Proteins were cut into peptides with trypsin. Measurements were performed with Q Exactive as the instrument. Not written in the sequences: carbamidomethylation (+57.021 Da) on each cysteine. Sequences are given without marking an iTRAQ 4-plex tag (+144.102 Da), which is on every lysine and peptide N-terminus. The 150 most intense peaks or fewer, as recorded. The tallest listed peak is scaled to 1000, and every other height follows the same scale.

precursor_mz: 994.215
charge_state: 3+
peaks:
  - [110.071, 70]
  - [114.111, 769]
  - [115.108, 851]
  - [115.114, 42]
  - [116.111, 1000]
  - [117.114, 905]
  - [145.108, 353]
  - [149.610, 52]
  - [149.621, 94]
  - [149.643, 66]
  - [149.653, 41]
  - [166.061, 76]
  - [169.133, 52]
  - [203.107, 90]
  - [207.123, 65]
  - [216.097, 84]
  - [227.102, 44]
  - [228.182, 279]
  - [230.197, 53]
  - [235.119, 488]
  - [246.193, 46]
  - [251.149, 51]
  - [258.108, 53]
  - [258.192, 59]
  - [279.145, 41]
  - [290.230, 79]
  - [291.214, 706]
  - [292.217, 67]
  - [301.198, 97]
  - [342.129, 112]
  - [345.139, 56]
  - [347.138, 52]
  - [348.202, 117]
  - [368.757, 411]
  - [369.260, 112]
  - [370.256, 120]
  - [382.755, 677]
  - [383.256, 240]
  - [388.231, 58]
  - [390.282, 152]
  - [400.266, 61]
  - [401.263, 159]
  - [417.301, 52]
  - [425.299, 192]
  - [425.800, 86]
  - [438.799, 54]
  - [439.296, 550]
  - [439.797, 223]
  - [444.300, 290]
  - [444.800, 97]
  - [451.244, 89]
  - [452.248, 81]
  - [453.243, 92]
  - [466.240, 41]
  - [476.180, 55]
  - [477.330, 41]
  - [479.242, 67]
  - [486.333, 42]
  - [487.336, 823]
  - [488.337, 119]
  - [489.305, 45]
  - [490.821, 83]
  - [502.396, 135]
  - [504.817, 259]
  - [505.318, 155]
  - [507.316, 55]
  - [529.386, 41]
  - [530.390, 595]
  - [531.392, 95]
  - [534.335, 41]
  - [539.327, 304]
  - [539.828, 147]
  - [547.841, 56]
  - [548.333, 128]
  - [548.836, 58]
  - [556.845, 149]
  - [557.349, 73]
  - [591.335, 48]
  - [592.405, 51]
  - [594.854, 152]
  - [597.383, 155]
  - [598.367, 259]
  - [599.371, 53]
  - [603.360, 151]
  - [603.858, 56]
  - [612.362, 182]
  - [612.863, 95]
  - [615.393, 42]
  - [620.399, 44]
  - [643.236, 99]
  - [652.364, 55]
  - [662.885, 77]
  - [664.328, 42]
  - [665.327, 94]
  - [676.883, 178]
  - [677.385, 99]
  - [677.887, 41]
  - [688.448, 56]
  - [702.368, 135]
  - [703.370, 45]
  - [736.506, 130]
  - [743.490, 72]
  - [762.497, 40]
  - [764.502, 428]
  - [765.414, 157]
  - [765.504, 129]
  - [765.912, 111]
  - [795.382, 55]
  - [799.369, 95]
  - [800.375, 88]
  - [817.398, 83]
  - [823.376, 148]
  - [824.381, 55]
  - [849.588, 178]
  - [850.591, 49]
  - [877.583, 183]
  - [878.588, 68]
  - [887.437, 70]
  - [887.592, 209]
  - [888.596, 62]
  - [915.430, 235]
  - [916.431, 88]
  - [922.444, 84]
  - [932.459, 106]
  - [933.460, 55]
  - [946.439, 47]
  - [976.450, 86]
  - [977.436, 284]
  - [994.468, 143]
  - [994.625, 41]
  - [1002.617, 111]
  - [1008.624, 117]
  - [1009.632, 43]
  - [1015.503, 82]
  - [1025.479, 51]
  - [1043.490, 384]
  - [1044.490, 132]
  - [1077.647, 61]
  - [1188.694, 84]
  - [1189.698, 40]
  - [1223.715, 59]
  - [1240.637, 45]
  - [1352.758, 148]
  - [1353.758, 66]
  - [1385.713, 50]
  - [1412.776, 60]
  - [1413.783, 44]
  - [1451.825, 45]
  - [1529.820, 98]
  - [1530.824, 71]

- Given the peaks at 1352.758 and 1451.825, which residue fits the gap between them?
  The step is 99.067; valine (V) has residue mass 99.068 and matches it.

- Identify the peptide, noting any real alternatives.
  {"IKPHLMSQEVPEDWDKQPVK": 0.99}

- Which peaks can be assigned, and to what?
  [(110.071, "immonium H"), (114.111, "reporter ion"), (115.108, "reporter ion"), (115.114, "reporter ion"), (116.111, "reporter ion"), (117.114, "reporter ion"), (145.108, "intact tag"), (207.123, "int PH-CO"), (216.097, "int SQ"), (227.102, "int PE"), (230.197, "a1"), (235.119, "int PH"), (251.149, "int HL"), (258.108, "int QE"), (258.192, "b1"), (291.214, "y1"), (292.217, "y1 iso1"), (342.129, "int PED"), (345.139, "int SQE"), (347.138, "int MSQ"), (348.202, "int PHL"), (370.256, "int KP"), (382.755, "b4^2+"), (383.256, "b4^2+ iso1"), (388.231, "int DK"), (390.282, "y2"), (401.263, "int KQ"), (439.296, "b5^2+"), (439.797, "b5^2+ iso1"), (444.300, "y5^2+"), (444.800, "y5^2+ iso1"), (476.180, "int MSQE"), (479.242, "int PHLM"), (487.336, "y3"), (488.337, "y3 iso1"), (502.396, "a2"), (504.817, "b6^2+"), (505.318, "b6^2+ iso1"), (507.316, "int KPH"), (530.390, "b2"), (531.392, "b2 iso1"), (539.327, "b7-H2O^2+"), (539.828, "b7-H2O^2+ iso1"), (548.333, "b7^2+"), (548.836, "b7^2+ iso1"), (594.854, "y7^2+"), (597.383, "y4-H2O"), (598.367, "y4-NH3"), (599.371, "y4-NH3 iso1"), (603.360, "b8-H2O^2+"), (603.858, "b8-H2O^2+ iso1"), (612.362, "b8^2+"), (612.863, "b8^2+ iso1"), (615.393, "y4"), (620.399, "int KPHL"), (643.236, "int PEDWD"), (652.364, "y8^2+"), (676.883, "b9^2+"), (677.385, "b9^2+ iso1"), (677.887, "b9^2+ iso2"), (702.368, "int WDKQ"), (703.370, "int WDKQ iso1"), (736.506, "a4"), (764.502, "b4"), (765.414, "y10^2+"), (765.504, "b4 iso1"), (765.912, "y10^2+ iso1"), (849.588, "a5"), (850.591, "a5 iso1"), (877.583, "b5"), (878.588, "b5 iso1"), (887.592, "y5"), (888.596, "y5 iso1"), (915.430, "int PEDWDK"), (916.431, "int PEDWDK iso1"), (1002.617, "y6"), (1008.624, "b6"), (1009.632, "b6 iso1"), (1077.647, "b7-H2O"), (1188.694, "y7"), (1189.698, "y7 iso1"), (1223.715, "b8"), (1352.758, "b9"), (1353.758, "b9 iso1"), (1451.825, "b10"), (1529.820, "y10"), (1530.824, "y10 iso1")]

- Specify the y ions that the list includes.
  y1, y2, y3, y4, y5, y6, y7, y8 and y10.

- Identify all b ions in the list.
  b1, b2, b4, b5, b6, b7, b8, b9 and b10.

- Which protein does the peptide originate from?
  Protein disulfide-isomerase (P4hb, P09103), residues 353 to 372.